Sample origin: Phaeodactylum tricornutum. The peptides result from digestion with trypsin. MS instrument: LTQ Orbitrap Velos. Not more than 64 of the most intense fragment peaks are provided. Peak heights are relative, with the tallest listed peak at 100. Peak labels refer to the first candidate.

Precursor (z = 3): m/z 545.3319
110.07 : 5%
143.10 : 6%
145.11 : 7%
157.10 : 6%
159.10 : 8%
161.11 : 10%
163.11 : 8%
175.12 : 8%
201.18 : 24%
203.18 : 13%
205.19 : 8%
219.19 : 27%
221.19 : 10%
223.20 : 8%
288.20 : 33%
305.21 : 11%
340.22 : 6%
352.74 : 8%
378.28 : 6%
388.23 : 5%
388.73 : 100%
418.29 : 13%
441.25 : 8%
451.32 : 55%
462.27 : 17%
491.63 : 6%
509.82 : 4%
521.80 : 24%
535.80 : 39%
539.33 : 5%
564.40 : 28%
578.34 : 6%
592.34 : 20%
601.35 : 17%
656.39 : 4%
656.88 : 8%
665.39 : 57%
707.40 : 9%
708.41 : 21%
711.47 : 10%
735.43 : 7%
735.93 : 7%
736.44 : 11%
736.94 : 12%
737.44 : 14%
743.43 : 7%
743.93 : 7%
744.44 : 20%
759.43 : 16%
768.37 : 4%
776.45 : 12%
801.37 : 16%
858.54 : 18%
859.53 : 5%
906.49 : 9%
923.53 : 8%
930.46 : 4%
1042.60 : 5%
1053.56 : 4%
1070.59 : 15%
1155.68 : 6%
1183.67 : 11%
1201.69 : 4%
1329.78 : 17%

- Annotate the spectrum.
  y1 451.32
y2 564.40
y3 711.47
y4 858.54
b1 418.29
b4 776.45
b4^2+ 388.73
b5 923.53
b5^2+ 462.27
b6 1070.59
b6^2+ 535.80
b7 1183.67
b7^2+ 592.34
y6-18^2+ 521.80
b4-17 759.43
b5-17 906.49
b6-17 1053.56
a6 1042.60
a7 1155.68
prec-18^3+ 539.33
whole tag 305.21

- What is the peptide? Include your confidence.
  (+304.21)-LRSDFFLK(+304.21) (high)

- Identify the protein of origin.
  Peroxidase domain-containing protein (PHATRDRAFT_bd1645, B7S401), residues 373 to 380.

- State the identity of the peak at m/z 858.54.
  mz=858.54; ion=y4; description=the last 4 residues (FFLK), charge 1+